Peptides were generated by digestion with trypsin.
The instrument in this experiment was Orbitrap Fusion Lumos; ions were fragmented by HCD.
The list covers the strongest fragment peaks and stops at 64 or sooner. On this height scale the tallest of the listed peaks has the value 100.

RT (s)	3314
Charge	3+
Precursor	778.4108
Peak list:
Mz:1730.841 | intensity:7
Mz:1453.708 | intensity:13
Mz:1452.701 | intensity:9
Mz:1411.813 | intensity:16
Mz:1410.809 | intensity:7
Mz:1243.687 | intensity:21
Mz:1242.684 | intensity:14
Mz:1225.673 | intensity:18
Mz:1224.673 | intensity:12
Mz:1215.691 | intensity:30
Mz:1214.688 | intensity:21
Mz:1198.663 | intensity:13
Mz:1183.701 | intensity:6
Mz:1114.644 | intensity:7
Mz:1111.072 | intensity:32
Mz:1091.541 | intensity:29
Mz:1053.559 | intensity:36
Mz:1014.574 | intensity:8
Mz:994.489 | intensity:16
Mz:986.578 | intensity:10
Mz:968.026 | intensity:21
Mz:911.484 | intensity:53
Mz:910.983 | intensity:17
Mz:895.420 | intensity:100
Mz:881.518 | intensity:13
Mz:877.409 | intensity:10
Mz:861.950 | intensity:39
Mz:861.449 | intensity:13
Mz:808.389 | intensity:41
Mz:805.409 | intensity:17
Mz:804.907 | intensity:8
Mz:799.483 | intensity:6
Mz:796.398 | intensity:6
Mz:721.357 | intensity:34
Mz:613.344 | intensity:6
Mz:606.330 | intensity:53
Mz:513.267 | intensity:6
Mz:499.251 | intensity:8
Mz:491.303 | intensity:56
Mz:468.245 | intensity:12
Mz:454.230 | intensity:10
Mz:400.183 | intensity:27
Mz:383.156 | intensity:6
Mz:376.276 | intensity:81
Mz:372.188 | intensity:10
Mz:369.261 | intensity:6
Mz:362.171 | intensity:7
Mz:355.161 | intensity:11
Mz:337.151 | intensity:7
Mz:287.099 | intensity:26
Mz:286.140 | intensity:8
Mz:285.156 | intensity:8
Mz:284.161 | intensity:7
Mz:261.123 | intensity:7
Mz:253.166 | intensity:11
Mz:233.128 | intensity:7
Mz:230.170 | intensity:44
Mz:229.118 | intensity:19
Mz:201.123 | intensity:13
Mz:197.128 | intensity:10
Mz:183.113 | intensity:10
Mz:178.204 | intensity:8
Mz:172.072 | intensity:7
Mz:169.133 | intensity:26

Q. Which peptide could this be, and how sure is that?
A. IDGNLVIRPYTPVSSDDDK[TMT6plex] (confident, 99%)

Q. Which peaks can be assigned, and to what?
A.
169.133: int(PV-CO)
172.072: int(GN)
197.128: int(PV)
201.123: a2
229.118: b2
230.170: whole tag
233.128: int(PY-CO)
261.123: int(PY)
284.161: int(PVS)
285.156: int(GNL)
286.140: b3
287.099: int(DGN)
362.171: int(PYT)
369.261: int(VIR)
372.188: a4
376.276: y1
383.156: b4-NH3
400.183: b4
491.303: y2
513.267: b5
606.330: y3
721.357: y4
796.398: y12-NH3++
804.907: y12++
808.389: y5
861.449: y13++
877.409: y6-H2O
881.518: b8
895.420: y6
910.983: y14++
994.489: y7
1091.541: y8
1214.688: a11
1215.691: a11 iso1
1224.673: b11-H2O
1242.684: b11
1243.687: b11 iso1
1452.701: y11
1453.708: y11 iso1

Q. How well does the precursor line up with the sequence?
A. That is an error of -0.3 ppm, since the calculated m/z is 778.4111.

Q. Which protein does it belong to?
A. NADH-cytochrome b5 reductase 3 (Cyb5r3, Q9DCN2), residues 85 to 103.

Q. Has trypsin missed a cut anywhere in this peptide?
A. No, none.

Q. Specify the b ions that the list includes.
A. b2, b3, b4, b5, b8 and b11.